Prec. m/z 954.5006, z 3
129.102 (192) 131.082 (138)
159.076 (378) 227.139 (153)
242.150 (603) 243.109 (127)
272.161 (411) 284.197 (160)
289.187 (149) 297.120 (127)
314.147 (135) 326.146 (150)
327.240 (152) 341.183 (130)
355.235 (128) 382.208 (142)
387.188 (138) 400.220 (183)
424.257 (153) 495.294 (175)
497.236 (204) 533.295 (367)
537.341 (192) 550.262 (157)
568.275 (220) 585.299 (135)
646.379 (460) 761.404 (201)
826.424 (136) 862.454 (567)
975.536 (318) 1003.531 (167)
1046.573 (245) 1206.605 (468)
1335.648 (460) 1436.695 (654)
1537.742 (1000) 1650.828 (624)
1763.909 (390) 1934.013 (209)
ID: SALQNAASIAGLLLTTEC[+57.0215]AITDIKEEK picked at isotope +1
Confidence: 0.70
Lower-ranked matches: SALQN[+0.9840]AASIAGLLLTTEC[+57.0215]AITDIKEEK (0.20)
Neutral mass: 2860.480 Da (M+1 peak)
Identified fragments under the best match:
y4 533.295
y5 +I 646.379
y6 +D 761.404
y7 +T 862.454
y8 +I 975.536
y9 +A 1046.573
y10 +C[+57.0215] 1206.605
y11 +E 1335.648
y12 +T 1436.695
y13 +T 1537.742
y14 +L 1650.828
y15 +L 1763.909
y17 +GL 1934.013
b2 +SA 159.076
b3 +L 272.161
b4 +Q 400.220
b6 +NA 585.299
y1-H2O 129.102
y3-H2O 387.188
b4-H2O 382.208
b5-NH3 497.236
b6-NH3 568.275
a2 131.082
internal LQ 242.150
internal QN 243.109
internal GLL 284.197
internal QNA 314.147
internal IAGL 355.235

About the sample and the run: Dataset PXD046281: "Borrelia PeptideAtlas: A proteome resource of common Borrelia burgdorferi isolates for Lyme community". The specimen is from Borreliella burgdorferi.